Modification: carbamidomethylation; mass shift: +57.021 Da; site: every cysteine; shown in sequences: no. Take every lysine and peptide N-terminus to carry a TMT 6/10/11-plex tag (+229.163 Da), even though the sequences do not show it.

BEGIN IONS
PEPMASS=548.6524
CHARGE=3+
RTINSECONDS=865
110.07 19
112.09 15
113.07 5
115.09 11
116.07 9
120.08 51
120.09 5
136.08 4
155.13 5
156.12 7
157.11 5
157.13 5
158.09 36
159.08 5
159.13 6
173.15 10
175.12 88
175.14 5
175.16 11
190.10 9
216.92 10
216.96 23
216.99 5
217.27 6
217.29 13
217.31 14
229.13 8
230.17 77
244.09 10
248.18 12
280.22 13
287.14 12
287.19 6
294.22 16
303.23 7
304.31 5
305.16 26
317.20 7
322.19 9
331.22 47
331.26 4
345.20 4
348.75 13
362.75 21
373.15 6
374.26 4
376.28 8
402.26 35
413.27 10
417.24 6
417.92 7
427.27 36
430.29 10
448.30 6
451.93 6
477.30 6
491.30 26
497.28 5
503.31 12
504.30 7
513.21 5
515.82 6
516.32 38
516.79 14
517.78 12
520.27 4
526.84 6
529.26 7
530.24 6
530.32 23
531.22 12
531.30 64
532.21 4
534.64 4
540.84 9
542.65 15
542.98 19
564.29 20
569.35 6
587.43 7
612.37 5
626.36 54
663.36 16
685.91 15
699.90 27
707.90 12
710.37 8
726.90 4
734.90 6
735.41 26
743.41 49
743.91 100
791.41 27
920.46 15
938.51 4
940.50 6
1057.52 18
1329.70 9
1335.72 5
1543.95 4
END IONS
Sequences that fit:
#1 KHEQVGNFAR: very high
Modified residues: only the fixed ones
Theoretical neutral mass: 1642.9309 Da
Precursor error: +2.7 ppm
Bonds covered: 9 of 9
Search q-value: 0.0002
From protein: Elongin-A (Eloa, Q63187)
Protein positions: 57-66
Species: Rattus norvegicus
Precursor neutral mass: 1642.935 Da
Residues the ladder does not order: none
Assigned peaks: imm H 110.07 | imm R-NH3 112.09 | imm F 120.08 | y1-H2O 157.11 | y1-NH3 158.09 | y1 175.12 | y2-NH3 229.13 | tag ion 230.17 | b1^2+ 294.22 | b2^2+ 362.75 | b3^2+ 427.27 | b4^2+ 491.30 | y9^2+ 529.26 | b5^2+ 540.84 | parent-H2O^3+ 542.65 | parent-NH3^3+ 542.98 | y5 564.29 | b6^2+ 569.35 | b1 587.43 | b7^2+ 626.36 | y6 663.36 | b8^2+ 699.90 | b9-NH3^2+ 726.90 | b9^2+ 735.41 | y7 791.41 | y8 920.46 | y9 1057.52

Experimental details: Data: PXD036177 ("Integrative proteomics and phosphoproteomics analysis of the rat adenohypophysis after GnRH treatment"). Taxon: Rattus norvegicus. Conditions of this sample: material: adenohypophysis; multiplexed conditions: negative control and GnRH (gonadorelin) treated. The proteins underwent trypsin digestion. Fragmentation: HCD; instrument: Q Exactive HF.